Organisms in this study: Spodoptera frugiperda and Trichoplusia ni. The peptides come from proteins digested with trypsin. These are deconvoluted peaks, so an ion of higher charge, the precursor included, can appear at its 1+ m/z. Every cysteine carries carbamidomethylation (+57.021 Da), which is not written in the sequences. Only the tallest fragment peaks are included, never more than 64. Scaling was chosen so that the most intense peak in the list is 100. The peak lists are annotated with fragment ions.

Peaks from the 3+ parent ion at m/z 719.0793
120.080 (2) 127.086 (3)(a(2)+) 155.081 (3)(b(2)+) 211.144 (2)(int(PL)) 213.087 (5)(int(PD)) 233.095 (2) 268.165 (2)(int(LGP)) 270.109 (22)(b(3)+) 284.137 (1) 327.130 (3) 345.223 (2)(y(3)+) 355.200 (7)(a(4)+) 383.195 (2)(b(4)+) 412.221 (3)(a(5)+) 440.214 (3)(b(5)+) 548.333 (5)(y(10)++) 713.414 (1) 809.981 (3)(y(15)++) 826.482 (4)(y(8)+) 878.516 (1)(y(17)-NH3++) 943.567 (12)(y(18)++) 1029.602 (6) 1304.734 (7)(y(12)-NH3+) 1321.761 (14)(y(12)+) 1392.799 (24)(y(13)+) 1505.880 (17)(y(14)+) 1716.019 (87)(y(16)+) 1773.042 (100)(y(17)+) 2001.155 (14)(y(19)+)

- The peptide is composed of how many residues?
  It contains 21 residues.

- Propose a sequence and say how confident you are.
  GPDLGPLLAPELRPLAAELGR (confidence 0.99)

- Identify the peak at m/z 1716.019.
  You are looking at y(16)+ at m/z 1716.019, which corresponds to the last 16 residues (PLLAPELRPLAAELGR), charge 1+.

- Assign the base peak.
  The annotation at m/z 1773.042 is y(17)+, which stands for the last 17 residues (GPLLAPELRPLAAELGR), charge 1+.

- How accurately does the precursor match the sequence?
  By calculation the m/z is 719.0793, which means an error of 0.0 ppm.